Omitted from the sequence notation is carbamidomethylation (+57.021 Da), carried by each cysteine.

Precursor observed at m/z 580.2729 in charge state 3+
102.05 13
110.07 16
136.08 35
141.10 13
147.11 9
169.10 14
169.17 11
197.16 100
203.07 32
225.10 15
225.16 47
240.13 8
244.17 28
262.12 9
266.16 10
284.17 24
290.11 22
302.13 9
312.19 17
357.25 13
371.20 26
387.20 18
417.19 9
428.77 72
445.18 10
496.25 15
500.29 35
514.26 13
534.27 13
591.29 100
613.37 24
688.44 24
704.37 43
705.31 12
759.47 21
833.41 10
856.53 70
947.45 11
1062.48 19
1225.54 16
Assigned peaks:
147.11 y1 +K
284.17 y2 +H
371.20 y3 +S
534.27 y4 +Y
591.29 y5 +G
704.37 y6 +I
833.41 y7 +E
947.45 y8 +N
1062.48 y9 +D
1225.54 y10 +Y
514.26 b4
266.16 y2-H2O
496.25 b4-H2O
445.18 GYSH internal
102.05 immonium E
110.07 immonium H
136.08 immonium Y
Best match: (ac)-VVSWYDNEIGYSHK [0.90]
Modified residues: acetylation on the N-terminus; Elemental formula: C80H111N19O25; Calculated mass: 1737.7999 Da; Intensity explained: 38%; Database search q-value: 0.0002; Observed mass: 1737.797 Da; Stretches of unproven order: V1-W4

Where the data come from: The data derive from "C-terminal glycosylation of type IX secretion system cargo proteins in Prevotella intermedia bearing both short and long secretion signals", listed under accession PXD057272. Taxon: Prevotella intermedia ATCC 25611 = DSM 20706. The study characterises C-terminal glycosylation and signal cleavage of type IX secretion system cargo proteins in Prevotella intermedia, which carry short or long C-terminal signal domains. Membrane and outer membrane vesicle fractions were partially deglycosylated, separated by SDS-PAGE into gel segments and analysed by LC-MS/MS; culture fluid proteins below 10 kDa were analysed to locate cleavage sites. Experimental condition: strain: ATCC 25611; medium: brain-heart infusion and tryptic soy broth with hemin, vitamin K and cysteine; time: 24 h growth. Proteins were digested with trypsin. Instrument | Orbitrap Fusion Lumos.